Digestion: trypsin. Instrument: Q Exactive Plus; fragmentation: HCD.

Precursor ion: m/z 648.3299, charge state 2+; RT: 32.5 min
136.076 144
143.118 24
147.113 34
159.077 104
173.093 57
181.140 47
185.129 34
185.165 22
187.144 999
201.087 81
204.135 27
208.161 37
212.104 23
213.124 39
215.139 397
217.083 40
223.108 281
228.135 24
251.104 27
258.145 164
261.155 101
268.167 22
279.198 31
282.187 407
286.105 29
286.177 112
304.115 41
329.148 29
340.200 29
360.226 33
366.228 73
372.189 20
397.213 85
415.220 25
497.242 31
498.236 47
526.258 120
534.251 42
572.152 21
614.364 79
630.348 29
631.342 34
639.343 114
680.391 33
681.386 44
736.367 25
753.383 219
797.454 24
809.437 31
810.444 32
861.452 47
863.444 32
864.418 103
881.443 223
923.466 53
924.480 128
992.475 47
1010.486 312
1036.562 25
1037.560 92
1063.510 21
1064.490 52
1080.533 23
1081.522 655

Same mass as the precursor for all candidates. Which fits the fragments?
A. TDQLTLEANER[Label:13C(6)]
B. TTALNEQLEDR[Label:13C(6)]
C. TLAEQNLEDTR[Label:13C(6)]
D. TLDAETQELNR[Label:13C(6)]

C = TLAEQNLEDTR[Label:13C(6)]. Count of matched b and y ions: 2 for A, 1 for B, 12 for C and 3 for D.

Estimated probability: 99%
Assignments: 173.093 -> internal AE-CO | 181.140 -> y(1)+ | 185.129 -> internal LA | 187.144 -> a(2)+ | 201.087 -> internal AE | 215.139 -> b(2)+ | 217.083 -> internal DT | 228.135 -> internal NL | 268.167 -> b(3)-H2O+ | 282.187 -> y(2)+ | 286.177 -> b(3)+ | 329.148 -> internal AEQ | 397.213 -> y(3)+ | 415.220 -> b(4)+ | 526.258 -> y(4)+ | 639.343 -> y(5)+ | 753.383 -> y(6)+ | 864.418 -> y(7)-NH3+ | 881.443 -> y(7)+ | 992.475 -> y(8)-H2O+ | 1010.486 -> y(8)+ | 1063.510 -> y(9)-H2O+ | 1064.490 -> y(9)-NH3+ | 1081.522 -> y(9)+